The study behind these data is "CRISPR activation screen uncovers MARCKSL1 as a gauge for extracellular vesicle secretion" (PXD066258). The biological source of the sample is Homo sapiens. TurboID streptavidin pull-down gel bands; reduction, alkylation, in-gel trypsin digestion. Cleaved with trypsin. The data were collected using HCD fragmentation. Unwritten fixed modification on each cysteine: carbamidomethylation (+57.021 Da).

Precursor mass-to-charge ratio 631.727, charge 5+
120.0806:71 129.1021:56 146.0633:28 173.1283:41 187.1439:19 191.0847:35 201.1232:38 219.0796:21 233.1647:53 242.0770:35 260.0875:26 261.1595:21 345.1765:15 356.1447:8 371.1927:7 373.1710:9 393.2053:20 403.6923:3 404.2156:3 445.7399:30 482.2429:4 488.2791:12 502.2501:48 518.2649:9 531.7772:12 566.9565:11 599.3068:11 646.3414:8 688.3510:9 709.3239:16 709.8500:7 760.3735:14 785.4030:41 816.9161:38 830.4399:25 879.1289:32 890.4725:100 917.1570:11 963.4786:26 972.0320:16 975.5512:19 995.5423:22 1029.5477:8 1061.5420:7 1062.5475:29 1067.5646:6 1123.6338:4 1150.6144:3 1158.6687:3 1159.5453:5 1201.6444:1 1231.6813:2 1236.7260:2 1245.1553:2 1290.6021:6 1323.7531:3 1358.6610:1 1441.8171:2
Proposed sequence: MSSTIFSTGGKDPLSANHSLKPLPSVPEEK, 90%
Mods: none
Formula: C138H224N36O46S
Monoisotopic mass: 3153.6016 Da
Explained intensity: 36%
Backbone bonds with an ion: 12 of 29
Order not shown by the fragments: M1-S2, S3-I5, F6-T8, G9-K11, P13-H18, P22-L23, S25-V26, P27-K30
Annotated peaks: {"120.0806": "immonium F", "129.1021": "y_1-H2O", "191.0847": "a_2", "219.0796": "b_2", "356.1447": "int. PEE", "393.2053": "y_7²⁺", "502.2501": "y_4", "688.3510": "y_6", "785.4030": "y_7", "879.1289": "y_25³⁺", "972.0320": "y_18²⁺", "995.5423": "y_9", "1029.5477": "y_19²⁺", "1123.6338": "y_10", "1150.6144": "y_22²⁺", "1236.7260": "y_11", "1323.7531": "y_12"}